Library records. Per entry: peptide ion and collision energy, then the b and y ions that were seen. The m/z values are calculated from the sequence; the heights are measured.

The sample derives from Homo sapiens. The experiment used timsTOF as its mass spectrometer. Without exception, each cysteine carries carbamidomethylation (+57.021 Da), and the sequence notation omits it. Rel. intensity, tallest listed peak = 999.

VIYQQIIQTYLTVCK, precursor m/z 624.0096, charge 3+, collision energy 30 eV
-----
307.14:867 "y2"
406.21:830 "y3"
504.28:294 "b4"
506.76:411 "y8^2"
507.26:360 "y4"
563.30:735 "y9^2"
620.34:353 "y5"
632.34:632 "b5"
745.42:375 "b6"
783.41:999 "y6"
858.51:257 "b7"
884.45:448 "y7"
1012.51:749 "y8"
1125.60:389 "y9"
1366.74:419 "y11"
-----

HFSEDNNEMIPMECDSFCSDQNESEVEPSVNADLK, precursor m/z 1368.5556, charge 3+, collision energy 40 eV
-----
560.30:465 "y5"
659.37:347 "y6"
730.28:631 "b6"
843.46:215 "y8"
968.86:361 "b16^2"
972.50:319 "y9"
973.36:312 "b8"
1042.40:319 "b17^2"
1071.57:291 "y10"
1104.41:999 "b9"
1127.99:340 "y20^2"
1217.49:201 "b10"
1265.52:375 "y22^2"
1287.64:270 "y12"
1314.54:215 "b11"
1444.09:291 "y25^2"
1445.58:721 "b12"
-----

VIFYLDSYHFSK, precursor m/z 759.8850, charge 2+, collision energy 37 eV
-----
360.23:999 "b3"
381.21:349 "y3"
518.27:664 "y4"
751.40:831 "b6"
768.37:419 "y6"
838.43:335 "b7"
883.39:755 "y7"
996.48:699 "y8"
1001.50:272 "b8"
1138.56:189 "b9"
1159.54:643 "y9"
1285.63:230 "b10"
1306.61:203 "y10"
-----

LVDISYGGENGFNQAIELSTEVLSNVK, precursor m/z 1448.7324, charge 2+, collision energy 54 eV
-----
447.26:562 "y4"
560.34:470 "y5"
659.41:428 "y6"
691.37:999 "b6"
748.39:839 "b7"
788.45:369 "y7"
889.50:386 "y8"
976.53:520 "y9"
1048.49:470 "b10"
-----